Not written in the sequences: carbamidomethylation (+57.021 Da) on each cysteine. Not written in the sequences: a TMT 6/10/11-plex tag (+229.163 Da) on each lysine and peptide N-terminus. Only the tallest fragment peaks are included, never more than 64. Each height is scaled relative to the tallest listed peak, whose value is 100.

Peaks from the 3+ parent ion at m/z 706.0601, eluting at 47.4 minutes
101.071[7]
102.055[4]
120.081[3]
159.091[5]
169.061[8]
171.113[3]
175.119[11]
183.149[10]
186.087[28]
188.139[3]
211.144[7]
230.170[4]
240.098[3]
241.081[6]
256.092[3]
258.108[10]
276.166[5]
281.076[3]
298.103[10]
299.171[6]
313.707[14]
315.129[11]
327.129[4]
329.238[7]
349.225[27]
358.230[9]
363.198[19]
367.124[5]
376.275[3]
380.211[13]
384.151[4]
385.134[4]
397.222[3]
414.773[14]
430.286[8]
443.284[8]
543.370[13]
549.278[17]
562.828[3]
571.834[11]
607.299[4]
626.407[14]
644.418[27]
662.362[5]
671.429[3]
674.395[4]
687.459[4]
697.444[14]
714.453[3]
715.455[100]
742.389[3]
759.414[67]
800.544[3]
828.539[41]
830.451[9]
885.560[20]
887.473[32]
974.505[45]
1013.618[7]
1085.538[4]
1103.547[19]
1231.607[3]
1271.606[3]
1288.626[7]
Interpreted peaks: 175.119 y1 +R | 276.166 y2 +T | 363.198 y3 +S | 549.278 y4 +W | 662.362 y5 +L | 759.414 y6 +P | 380.211 y6^2 | 830.451 y7 +A | 887.473 y8 +G | 974.505 y9 +S | 1103.547 y10 +E | 1231.607 y11 +Q | 1288.626 y12 +G | 329.238 b1 +V | 430.286 b2 +T | 543.370 b3 +I | 644.418 b4 +T | 715.455 b5 +A | 828.539 b6 +I | 885.560 b7 +G | 1013.618 b8 +Q | 742.389 y6-NH3 | 1085.538 y10-H2O | 607.299 y11-H2O^2 | 1271.606 y12-NH3 | 626.407 b4-H2O | 697.444 b5-H2O | 687.459 a5 | 800.544 a6 | 171.113 int IG | 183.149 int PL-CO | 186.087 int GQ | 211.144 int PL | 240.098 int QE-H2O | 258.108 int QE | 299.171 int IGQ | 315.129 int GQE | 397.222 int PLW | 101.071 Q immonium | 102.055 E immonium | 159.091 W immonium | 230.170 whole tag
ID: VTITAIGQESGAPLWSTR
Confidence in the match: high
Alternative assignments: nothing close
PTMs: only the fixed ones | Calculated mass: 2115.1527 Da | Precursor mass error: +2.7 ppm | Intensity explained: 81% | Cleavages seen: 17 of 17 | Organism: Oceanidesulfovibrio marinus | Observed mass: 2115.158 Da

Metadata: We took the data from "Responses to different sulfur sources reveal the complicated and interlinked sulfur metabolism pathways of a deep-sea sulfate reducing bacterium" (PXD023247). The sample under study is from Oceanidesulfovibrio marinus. Conditions of this sample: run type: fraction series; strain: CS1; material: cells. Protease used: trypsin. The instrument in this experiment was Q Exactive Plus; ions were fragmented by HCD.